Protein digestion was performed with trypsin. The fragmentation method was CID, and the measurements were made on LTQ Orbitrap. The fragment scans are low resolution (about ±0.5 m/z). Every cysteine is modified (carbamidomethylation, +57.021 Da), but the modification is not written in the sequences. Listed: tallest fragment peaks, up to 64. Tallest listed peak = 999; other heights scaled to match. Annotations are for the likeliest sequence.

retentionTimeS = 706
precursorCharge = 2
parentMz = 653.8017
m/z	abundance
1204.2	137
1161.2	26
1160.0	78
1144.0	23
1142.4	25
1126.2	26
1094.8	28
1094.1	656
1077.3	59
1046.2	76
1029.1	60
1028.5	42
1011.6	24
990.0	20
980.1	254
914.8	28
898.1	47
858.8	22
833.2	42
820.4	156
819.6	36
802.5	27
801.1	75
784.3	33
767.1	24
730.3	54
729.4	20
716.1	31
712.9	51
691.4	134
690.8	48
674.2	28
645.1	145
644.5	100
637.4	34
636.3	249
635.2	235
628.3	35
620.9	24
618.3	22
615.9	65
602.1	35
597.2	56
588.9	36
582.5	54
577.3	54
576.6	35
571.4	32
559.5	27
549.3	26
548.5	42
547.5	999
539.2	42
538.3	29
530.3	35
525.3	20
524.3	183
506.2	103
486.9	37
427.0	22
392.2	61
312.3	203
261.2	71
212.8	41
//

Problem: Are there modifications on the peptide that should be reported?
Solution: No, nothing to report.

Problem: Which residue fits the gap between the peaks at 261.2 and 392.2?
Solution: Difference 131.0, in line with methionine (M) (residue mass 131.0).

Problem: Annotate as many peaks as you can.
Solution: 261.2 is y2; 392.2 is y3; 506.2 is y4; 547.5 is y9(2+); 577.3 is y5; 644.5 is p-18(2+); 674.2 is y6-17; 691.4 is y6; 730.3 is b6; 784.3 is b7-17; 820.4 is y7; 980.1 is y8; 1028.5 is b9-18; 1094.1 is y9; 1142.4 is b10-18

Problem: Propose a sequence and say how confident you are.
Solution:
* LVNCENANMNK, confident